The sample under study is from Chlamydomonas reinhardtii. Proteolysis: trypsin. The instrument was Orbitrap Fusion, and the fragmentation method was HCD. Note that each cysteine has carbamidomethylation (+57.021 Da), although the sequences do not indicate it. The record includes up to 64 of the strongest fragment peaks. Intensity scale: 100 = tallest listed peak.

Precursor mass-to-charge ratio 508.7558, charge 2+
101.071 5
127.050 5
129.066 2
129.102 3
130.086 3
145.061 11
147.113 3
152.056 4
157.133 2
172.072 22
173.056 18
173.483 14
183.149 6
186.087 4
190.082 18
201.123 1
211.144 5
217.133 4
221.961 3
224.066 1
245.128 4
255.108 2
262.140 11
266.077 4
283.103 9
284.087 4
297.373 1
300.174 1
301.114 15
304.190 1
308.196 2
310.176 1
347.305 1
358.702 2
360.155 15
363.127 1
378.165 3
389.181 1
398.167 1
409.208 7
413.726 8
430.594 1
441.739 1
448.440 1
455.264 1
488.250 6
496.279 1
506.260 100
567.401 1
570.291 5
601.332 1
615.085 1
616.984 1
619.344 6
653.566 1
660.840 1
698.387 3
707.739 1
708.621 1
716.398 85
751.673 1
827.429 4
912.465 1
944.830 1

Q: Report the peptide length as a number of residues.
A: 9 amino acid residues.

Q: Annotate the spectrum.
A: y1 +K (147.113); y2 +D (262.140); y3 +F (409.208); y4 +P (506.260); y5 +L (619.344); y5²⁺ (310.176); y6 +P (716.398); y6²⁺ (358.702); b2 +DG (173.056); b3 +Q (301.114); b4 +P (398.167); y1-H2O (129.102); y1-NH3 (130.086); y4-H2O (488.250); y5-H2O (601.332); y6-H2O (698.387); y7-NH3 (827.429); y7-H2O²⁺ (413.726); b3-H2O (283.103); b3-NH3 (284.087); a2 (145.061); internal PL-CO (183.149); internal GQ (186.087); internal PL (211.144); internal PF-CO (217.133); internal PF (245.128); internal PLP (308.196); internal PFD (360.155); internal PLPF (455.264); internal PLPFD (570.291); immonium Q (101.071)

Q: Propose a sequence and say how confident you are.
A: DGQPLPFDK - confident, 99%

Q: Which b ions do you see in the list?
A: b2, b3 and b4.